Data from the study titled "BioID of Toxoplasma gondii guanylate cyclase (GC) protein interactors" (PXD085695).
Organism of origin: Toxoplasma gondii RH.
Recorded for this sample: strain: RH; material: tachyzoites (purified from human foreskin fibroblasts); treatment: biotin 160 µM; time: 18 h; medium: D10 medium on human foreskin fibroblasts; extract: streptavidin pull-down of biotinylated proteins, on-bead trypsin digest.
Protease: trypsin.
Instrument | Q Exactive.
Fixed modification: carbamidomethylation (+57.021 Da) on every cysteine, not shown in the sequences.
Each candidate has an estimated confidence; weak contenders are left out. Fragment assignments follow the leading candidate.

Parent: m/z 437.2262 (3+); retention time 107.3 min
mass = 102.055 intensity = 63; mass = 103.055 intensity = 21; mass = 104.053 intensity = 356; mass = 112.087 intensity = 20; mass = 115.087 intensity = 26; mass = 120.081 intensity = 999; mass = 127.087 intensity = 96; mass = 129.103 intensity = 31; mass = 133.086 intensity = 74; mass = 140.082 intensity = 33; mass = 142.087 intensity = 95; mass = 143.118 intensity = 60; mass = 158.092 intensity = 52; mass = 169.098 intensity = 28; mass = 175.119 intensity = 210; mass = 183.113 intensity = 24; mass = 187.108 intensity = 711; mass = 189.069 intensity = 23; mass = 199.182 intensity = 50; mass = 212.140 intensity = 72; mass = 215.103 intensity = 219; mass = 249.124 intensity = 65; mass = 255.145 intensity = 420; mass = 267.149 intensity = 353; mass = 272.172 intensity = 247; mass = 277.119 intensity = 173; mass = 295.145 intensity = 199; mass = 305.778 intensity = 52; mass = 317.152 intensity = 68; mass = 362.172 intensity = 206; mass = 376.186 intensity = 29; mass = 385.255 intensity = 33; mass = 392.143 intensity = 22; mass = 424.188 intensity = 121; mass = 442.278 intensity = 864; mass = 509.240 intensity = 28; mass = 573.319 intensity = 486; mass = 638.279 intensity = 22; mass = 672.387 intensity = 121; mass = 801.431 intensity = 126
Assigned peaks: 175.12 y1, 272.17 y2, 385.26 y3, 442.28 y4, 573.32 y5, 672.39 y6, 801.43 y7, 215.10 b2, 362.17 b3, 509.24 b4, 638.28 b5, 158.09 y1-NH3, 255.15 y2-NH3, 187.11 a2, 189.07 int(MG), 249.12 int(FE-CO), 267.15 int(FF-CO), 277.12 int(FE), 295.15 int(FF), 376.19 int(FEV), 424.19 int(FFE), 102.06 E immonium, 104.05 M immonium, 112.09 R-NH3 immonium, 120.08 F immonium
Top hit: DVFFEVMGLPR (0.99)
Mods: none
Calculated mass: 1308.6536 Da
Precursor mass error: +2.4 ppm
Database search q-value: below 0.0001
Protein match: pyruvate carboxylase (BN1205_032410, V4YQK1)
Protein positions: 1288-1298
Taxon: Toxoplasma gondii
Order taken from the database: D1-V2